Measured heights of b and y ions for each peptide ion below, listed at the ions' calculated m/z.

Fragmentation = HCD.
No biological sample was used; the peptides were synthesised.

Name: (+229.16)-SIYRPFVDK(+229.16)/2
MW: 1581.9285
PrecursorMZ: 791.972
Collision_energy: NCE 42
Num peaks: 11
317.2022 53 b1
376.2757 100 y1
430.2863 49 b2
491.3027 15 y2
590.3711 11 y3
593.3496 25 b3
604.3373 9 b8^2+
749.4507 16 b4
834.4922 31 y5
1092.6404 5 b7
1207.6672 35 b8

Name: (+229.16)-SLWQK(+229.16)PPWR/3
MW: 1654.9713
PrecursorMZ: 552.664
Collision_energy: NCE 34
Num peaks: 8
175.1190 25 y1
430.2863 10 b2
551.3447 100 b5^2+
555.3038 25 y4
599.8711 5 b6^2+
613.8535 5 y7^2+
670.3954 10 y8^2+
741.4371 20 b8^2+

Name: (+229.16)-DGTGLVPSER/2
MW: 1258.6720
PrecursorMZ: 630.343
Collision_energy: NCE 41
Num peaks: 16
175.1190 71 y1
304.1616 7 y2
345.1971 23 b1
391.1936 2 y3
402.2186 6 b2
488.2463 36 y4
503.2663 6 b3
560.2878 47 b4
587.3148 10 y5
673.3718 100 b5
700.3988 3 y6
757.4203 11 y7
772.4402 48 b6
858.4680 6 y8
915.4894 64 y9
956.5250 2 b8

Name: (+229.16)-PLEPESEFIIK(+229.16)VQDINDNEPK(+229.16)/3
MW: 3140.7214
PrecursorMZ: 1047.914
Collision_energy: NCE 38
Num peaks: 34
327.2230 2 b1
376.2757 12 y1
440.3070 26 b2
473.3285 100 y2
569.3496 73 b3
602.3711 6 y3
666.4024 2 b4
716.4140 27 y4
795.4450 5 b5
831.4410 6 y5
871.5107 19 b11^2+
879.4935 5 y11^2+
882.4770 2 b6
921.0449 8 b12^2+
936.0356 3 y12^2+
945.4839 11 y6
985.0742 5 b13^2+
1011.5196 9 b7
1042.5876 32 b14^2+
1058.5680 17 y7
1099.1296 2 b15^2+
1156.1511 1 b16^2+
1158.5880 8 b8
1174.1492 2 y16^2+
1213.6646 7 b17^2+
1270.6860 3 b18^2+
1271.6721 9 b9
1287.1968 7 y18^2+
1301.6534 5 y9
1335.2074 3 b19^2+
1351.7181 1 y19^2+
1383.7338 2 b20^2+
1384.7561 5 b10
1400.7219 4 y10

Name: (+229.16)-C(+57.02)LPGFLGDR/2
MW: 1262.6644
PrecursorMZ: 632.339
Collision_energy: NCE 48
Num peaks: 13
175.1190 92 y1
290.1459 4 y2
347.1674 9 y3
390.2009 100 b1
460.2514 5 y4
503.2849 33 b2
600.3377 2 b3
607.3198 2 y5
657.3591 22 b4
664.3413 3 y6
761.3940 10 y7
804.4276 4 b5
874.4781 3 y8

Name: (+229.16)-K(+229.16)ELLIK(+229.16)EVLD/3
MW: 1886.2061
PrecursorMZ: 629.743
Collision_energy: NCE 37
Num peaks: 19
247.1288 17 y2
294.2177 19 b1^2+
358.7390 100 b2^2+
415.2810 86 b3^2+
471.8231 86 b4^2+
528.3651 39 b5^2+
587.4281 6 b1
706.9940 22 b6^2+
716.4707 11 b2
771.5153 31 b7^2+
821.0496 14 b8^2+
829.5547 17 b3
832.4977 31 y5
942.6389 17 b4
945.5818 22 y6
1055.7229 11 b5
1058.6659 11 y7
1171.7500 6 y8
1300.7925 6 y9

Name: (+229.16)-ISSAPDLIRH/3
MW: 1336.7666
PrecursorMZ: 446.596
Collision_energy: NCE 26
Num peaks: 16
156.0768 52 y1
269.6766 10 y4^2+
312.1779 8 y2
343.2543 8 b1
375.7165 100 y6^2+
411.2350 4 y7^2+
425.2619 24 y3
430.2863 6 b2
517.3184 52 b3
538.3460 21 y4
588.3555 85 b4
591.8558 10 b9^2+
653.3729 29 y5
750.4257 24 y6
800.4351 11 b6
913.5192 1 b7

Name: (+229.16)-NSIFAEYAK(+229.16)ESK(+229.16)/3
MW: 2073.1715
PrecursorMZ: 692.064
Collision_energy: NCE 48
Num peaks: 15
344.2131 67 b1
376.2757 28 y1
431.2452 100 b2
463.3078 33 y2
475.3078 3 y4^2+
544.3292 46 b3
592.3503 24 y3
691.3976 32 b4
692.3978 10 y8^2+
762.4348 18 b5
891.4774 17 b6
949.6083 2 y4
1054.5406 3 b7
1125.5778 3 b8
1383.7885 1 y8

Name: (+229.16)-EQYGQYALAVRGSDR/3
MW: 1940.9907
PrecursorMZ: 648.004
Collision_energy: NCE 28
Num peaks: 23
175.1190 100 y1
290.1459 1 y2
295.6539 1 y5^2+
359.2128 13 b1
380.7067 1 y7^2+
434.1994 12 y4
437.2487 2 y8^2+
472.7672 2 y9^2+
487.2714 7 b2
554.2989 3 y10^2+
590.3005 1 y5
650.3347 5 b3
707.3562 5 b4
728.3706 7 y13^2+
754.9066 6 b11^2+
783.4173 1 b12^2+
792.3999 11 y14^2+
826.9333 1 b13^2+
835.4147 13 b5
884.4468 73 b14^2+
998.4781 2 b6
1069.5151 5 b7
1182.5992 1 b8

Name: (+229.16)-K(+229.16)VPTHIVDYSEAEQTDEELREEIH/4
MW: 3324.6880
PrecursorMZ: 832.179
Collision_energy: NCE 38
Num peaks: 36
156.0768 100 y1
269.1608 13 y2
294.2177 5 b1^2+
341.2235 5 b5^3+
343.7519 9 b2^2+
378.9182 3 b6^3+
398.2034 2 y3
398.7192 2 y6^2+
411.9410 2 b7^3+
442.8021 19 b4^2+
450.2833 18 b8^3+
504.6377 2 b9^3+
511.3316 98 b5^2+
527.2460 2 y4
527.7618 3 y8^2+
533.6484 4 b10^3+
567.8736 44 b6^2+
576.6626 4 b11^3+
587.4281 15 b1
617.4078 23 b7^2+
674.9213 57 b8^2+
683.3471 4 y5
686.4965 11 b2
756.4529 12 b9^2+
796.4312 7 y6
799.9689 7 b10^2+
864.4902 11 b11^2+
884.5970 6 b4
900.0088 7 b12^2+
925.4738 4 y7
964.5301 4 b13^2+
1021.6559 2 b5
1054.5164 8 y8
1169.5433 7 y9
1270.5909 7 y10
1398.6495 3 y11

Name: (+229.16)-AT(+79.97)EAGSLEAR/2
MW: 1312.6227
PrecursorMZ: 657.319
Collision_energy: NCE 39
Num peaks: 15
175.1190 54 y1
246.1561 100 y2
301.2073 24 b1
375.1987 4 y3
482.2213 5 b2
488.2827 4 y4
575.3148 2 y5
611.2639 4 b3
632.3362 11 y6
682.3010 4 b4
703.3734 26 y7
739.3225 3 b5
826.3546 2 b6
832.4159 25 y8
1068.4812 2 b8

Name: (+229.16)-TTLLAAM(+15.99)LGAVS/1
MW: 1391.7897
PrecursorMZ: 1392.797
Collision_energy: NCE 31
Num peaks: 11
331.2179 5 b1
432.2656 17 b2
545.3496 48 b3
658.4337 79 b4
729.4708 100 b5
800.5079 86 b6
947.5433 41 b7
1060.6274 22 b8
1117.6488 20 b9
1188.6859 25 b10
1287.7544 18 b11